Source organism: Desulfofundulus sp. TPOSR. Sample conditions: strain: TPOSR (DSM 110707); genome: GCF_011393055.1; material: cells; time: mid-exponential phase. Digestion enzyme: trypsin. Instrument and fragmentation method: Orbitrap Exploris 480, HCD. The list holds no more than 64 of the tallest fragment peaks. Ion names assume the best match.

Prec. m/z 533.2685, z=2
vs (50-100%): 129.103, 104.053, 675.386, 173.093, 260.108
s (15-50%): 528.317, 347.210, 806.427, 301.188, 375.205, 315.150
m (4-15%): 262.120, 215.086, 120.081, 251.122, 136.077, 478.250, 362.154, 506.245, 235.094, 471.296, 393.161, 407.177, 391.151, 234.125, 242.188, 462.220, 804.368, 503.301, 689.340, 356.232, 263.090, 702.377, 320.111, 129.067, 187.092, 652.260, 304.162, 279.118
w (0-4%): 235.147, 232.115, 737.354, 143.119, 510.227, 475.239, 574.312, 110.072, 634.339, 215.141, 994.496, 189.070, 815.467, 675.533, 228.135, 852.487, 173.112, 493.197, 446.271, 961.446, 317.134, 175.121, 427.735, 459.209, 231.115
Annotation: 104.053 immonium M, 120.081 immonium F, 129.067 b2, 173.093 y2, 189.070 internal GM, 228.135 internal GGI, 232.115 a3, 235.094 internal MM-CO, 242.188 internal IK, 251.122 internal MF-CO, 260.108 b3, 262.120 internal FGG, 263.090 internal MM, 279.118 internal MF, 301.188 y3, 320.111 internal GMM, 356.232 internal GGIK, 375.205 internal FGGI, 391.151 b4, 393.161 internal MFGG, 471.296 y5, 528.317 y6, 652.260 b7, 675.386 y7, 806.427 y8, 994.496 y10
Hits:
1) AGMMFGGIKPG, probability 0.99
Modifications: none; Monoisotopic mass: 1064.5147 Da; Explained intensity: 62%; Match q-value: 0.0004; Measured neutral mass: 1064.522 Da; Peptide ends: one end was not made by the enzyme